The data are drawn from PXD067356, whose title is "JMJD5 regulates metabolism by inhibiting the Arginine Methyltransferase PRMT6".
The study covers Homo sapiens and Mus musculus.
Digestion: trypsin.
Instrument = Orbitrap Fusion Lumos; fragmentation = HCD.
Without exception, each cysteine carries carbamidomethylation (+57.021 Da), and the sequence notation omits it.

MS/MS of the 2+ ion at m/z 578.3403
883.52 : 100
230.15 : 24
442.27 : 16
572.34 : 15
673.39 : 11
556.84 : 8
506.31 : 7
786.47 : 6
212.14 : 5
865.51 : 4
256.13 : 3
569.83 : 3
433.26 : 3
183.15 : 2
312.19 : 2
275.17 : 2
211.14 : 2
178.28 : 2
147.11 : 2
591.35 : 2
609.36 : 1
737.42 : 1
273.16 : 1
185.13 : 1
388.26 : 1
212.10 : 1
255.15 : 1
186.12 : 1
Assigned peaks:
883.52,y9
442.27,y9^2
572.34,y6
673.39,y7
506.31,y10^2
786.47,y8
865.51,y9-H2O
256.13,b2-NH3
569.83,p-NH3^2
433.26,y9-H2O^2
183.15,internal PL-CO
312.19,internal PLT
275.17,y3
211.14,internal PL
147.11,y1
609.36,internal PLTPSI
273.16,b2
388.26,y4
255.15,b2-H2O
Proposed sequence: [+43.0058]-TKPLTPSIGAK, 0.85
Explained intensity: 80%
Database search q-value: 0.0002
Protein: Cyclin-dependent kinase 13 (CDK13, Q14004)
Measured neutral mass: 1154.666 Da